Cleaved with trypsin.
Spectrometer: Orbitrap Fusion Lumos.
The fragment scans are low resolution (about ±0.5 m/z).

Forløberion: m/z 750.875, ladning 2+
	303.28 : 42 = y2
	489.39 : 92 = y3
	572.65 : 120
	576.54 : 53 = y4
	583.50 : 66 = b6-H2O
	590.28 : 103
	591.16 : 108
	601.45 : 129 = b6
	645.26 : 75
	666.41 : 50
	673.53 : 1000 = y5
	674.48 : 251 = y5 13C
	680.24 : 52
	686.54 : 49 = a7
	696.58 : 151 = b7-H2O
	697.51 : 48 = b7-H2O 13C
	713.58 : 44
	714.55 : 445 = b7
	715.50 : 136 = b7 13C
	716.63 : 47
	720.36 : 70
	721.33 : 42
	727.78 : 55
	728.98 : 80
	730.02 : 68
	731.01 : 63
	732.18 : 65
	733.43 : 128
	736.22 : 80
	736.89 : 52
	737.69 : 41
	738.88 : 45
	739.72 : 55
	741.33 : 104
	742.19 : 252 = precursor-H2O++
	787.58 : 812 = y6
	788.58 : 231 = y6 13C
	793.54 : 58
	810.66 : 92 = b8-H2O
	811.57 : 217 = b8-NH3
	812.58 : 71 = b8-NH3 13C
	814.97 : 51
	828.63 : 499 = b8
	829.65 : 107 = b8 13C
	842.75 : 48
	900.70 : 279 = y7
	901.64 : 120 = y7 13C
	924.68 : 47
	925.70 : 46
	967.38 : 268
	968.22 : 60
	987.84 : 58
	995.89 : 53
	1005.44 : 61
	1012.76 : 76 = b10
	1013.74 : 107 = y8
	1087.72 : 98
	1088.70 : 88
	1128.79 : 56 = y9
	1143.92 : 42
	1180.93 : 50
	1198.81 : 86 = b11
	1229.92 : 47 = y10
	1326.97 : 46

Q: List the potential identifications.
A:
  AAETDLLNPSWQR | very high